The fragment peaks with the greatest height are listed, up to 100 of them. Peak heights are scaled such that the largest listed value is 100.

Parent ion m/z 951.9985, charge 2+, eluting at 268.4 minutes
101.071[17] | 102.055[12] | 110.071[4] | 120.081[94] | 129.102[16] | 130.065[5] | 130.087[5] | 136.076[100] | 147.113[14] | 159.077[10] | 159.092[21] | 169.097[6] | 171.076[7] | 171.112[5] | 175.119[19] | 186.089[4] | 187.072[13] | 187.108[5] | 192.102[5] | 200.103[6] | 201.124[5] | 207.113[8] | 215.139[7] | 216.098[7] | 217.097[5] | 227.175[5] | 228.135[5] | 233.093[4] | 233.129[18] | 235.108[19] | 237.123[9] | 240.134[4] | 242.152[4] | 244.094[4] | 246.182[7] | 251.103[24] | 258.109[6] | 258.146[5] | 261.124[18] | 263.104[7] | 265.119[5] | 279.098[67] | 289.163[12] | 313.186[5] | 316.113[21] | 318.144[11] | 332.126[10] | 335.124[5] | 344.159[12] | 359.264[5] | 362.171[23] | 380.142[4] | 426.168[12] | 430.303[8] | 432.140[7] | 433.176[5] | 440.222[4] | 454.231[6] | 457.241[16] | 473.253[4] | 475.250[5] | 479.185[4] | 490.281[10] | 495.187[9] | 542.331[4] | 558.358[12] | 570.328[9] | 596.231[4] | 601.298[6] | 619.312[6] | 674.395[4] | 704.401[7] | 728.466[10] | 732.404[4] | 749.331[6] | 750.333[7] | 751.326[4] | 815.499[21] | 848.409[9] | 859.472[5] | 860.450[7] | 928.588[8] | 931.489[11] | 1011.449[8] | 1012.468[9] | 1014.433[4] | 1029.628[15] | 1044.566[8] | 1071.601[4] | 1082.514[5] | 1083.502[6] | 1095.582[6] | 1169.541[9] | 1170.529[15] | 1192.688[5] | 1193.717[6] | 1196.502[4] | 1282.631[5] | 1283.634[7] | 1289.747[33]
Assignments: 147.11 (y(1)) | 246.18 (y(2)) | 359.26 (y(3)) | 430.30 (y(4)) | 558.36 (y(5)) | 728.47 (y(7)) | 815.50 (y(8)) | 928.59 (y(9)) | 1029.63 (y(10)) | 1192.69 (y(11)) | 1289.75 (y(12)) | 279.10 (b(2)) | 426.17 (b(3)) | 129.10 (y(1)-H2O) | 130.09 (y(1)-NH3) | 495.19 (b(4)-H2O) | 596.23 (b(5)-H2O) | 251.10 (a(2)) | 171.11 (internal GI) | 200.10 (internal QA) | 201.12 (internal IS) | 207.11 (internal FS-CO) | 215.14 (internal TI) | 217.10 (internal FS-H2O) | 233.13 (internal PY-CO) | 235.11 (internal FS) | 237.12 (internal YT-CO) | 240.13 (internal ISG-H2O) | 242.15 (internal IQ) | 258.15 (internal ISG) | 261.12 (internal PY) | 263.10 (internal DF) | 265.12 (internal YT) | 313.19 (internal IQA) | 344.16 (internal TPY-H2O) | 362.17 (internal TPY) | 619.31 (internal PYTISG) | 101.07 (Q immonium) | 120.08 (F immonium) | 136.08 (Y immonium)
Putative peptide: YDFSTPYTISGIQALVK - 99%
Mods: none; Calculated mass: 1901.9775 Da; Cleavages seen: 13 of 16; Order not shown by the fragments: Y1-D2, S4-T5, G11-I12

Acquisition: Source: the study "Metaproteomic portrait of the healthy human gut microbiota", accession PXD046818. The digestion used trypsin. Fragment spectra were generated by HCD and measured on orbitrap.